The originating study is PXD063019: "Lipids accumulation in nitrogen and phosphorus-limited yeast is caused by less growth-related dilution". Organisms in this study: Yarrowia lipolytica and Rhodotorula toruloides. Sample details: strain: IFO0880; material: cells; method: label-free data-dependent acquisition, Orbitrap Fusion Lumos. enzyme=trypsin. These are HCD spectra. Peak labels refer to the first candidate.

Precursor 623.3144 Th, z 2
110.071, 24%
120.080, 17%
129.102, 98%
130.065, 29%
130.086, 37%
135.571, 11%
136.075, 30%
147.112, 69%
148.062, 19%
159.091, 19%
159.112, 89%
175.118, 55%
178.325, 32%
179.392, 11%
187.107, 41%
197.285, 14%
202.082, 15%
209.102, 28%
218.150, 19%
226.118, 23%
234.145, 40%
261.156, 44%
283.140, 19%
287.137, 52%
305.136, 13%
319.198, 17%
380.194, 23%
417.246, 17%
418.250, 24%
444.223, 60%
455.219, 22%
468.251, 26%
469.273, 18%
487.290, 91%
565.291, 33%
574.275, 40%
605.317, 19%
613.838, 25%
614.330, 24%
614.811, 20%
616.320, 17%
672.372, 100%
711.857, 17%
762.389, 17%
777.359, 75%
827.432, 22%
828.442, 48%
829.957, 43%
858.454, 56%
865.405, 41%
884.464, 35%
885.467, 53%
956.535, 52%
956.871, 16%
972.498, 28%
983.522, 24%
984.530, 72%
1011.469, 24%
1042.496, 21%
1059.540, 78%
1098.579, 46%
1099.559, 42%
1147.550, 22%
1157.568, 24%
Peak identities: 147.11 y(1) | 218.15 y(2) | 319.20 y(3) | 487.29 y(5) | 672.37 y(7) | 858.45 y(8) | 972.50 y(9) | 1059.54 y(10) | 187.11 b(2) | 574.28 b(5) | 129.10 y(1)-H2O | 130.09 y(1)-NH3 | 469.27 y(5)-H2O | 1042.50 y(10)-NH3 | 1011.47 b(10)-NH3 | 159.11 a(2) | 614.81 p-NH3 2+ | 283.14 int GQP | 159.09 immonium W
Proposed peptide: SVSNWGQPATAK
Confidence in the match: near certain, 99%
Precursor error: -0.6 ppm
Explained intensity: 39%
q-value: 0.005
Precursor neutral mass: 1244.614 Da
Residues the ladder does not order: S1-V2, G6-Q7, P8-A9